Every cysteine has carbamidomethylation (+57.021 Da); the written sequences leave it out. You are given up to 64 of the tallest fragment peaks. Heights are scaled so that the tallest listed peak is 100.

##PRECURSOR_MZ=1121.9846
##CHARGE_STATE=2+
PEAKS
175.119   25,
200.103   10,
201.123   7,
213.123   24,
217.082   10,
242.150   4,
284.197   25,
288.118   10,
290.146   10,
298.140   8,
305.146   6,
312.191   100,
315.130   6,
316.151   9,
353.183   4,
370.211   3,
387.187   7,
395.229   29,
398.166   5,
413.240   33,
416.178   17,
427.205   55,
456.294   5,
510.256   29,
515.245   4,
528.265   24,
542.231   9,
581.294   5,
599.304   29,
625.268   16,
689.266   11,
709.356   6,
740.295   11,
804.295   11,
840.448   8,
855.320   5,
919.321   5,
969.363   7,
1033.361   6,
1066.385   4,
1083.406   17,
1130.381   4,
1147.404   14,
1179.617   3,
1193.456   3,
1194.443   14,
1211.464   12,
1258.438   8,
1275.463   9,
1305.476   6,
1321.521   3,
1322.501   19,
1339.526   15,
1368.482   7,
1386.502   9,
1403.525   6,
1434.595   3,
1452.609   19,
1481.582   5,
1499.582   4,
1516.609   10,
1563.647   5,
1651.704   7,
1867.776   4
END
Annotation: {"312.19": "b3", "427.21": "y3", "413.24": "b4", "599.30": "b6", "395.23": "b4-H2O", "510.26": "b5-H2O", "284.20": "a3", "175.12": "y1", "213.12": "b2", "528.27": "b5", "1452.61": "y12-CH4SO", "416.18": "internal TDAQ", "1083.41": "y9-CH4SO", "625.27": "y5-CH4SO", "1339.53": "y11-CH4SO", "1147.40": "y9", "1211.46": "y10-CH4SO", "804.30": "y6", "689.27": "y5", "740.30": "y6-CH4SO", "290.15": "y2", "1516.61": "y12", "217.08": "internal TD", "200.10": "internal AQ", "288.12": "internal TDA", "1275.46": "y10", "1386.50": "y11-NH3", "542.23": "y4", "316.15": "internal VTD", "298.14": "internal VTD-H2O", "1258.44": "y10-NH3", "840.45": "b8", "969.36": "y8-CH4SO", "387.19": "internal AVTD", "1651.70": "y14-CH4SO", "201.12": "internal VT", "1033.36": "y8", "315.13": "internal DAQ", "1403.53": "y11", "709.36": "b7-H2O", "855.32": "y7-CH4SO", "581.29": "b6-H2O", "919.32": "y7", "242.15": "internal QL", "1867.78": "y16-CH4SO", "1130.38": "y9-NH3", "1499.58": "y12-NH3", "370.21": "internal QLQ"}
Possible identities:
  [Formyl]-IAVTDAQLQQNNDDM[Oxidation]DHDR - 0.90
Bond coverage: 17 of 18; Observed mass: 2241.955 Da

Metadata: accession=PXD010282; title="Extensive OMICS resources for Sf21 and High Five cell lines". The study's record names Spodoptera frugiperda and Trichoplusia ni. Conditions of this sample: strain: Sf21; material: cells; extract: tryptic peptides, high pH reversed-phase prefractionated; method: MaxQuant Andromeda peak list, HCD FTMS. The proteins had been digested by trypsin. Multiply charged fragments may be listed at their singly charged m/z, since the data were charge-deconvoluted.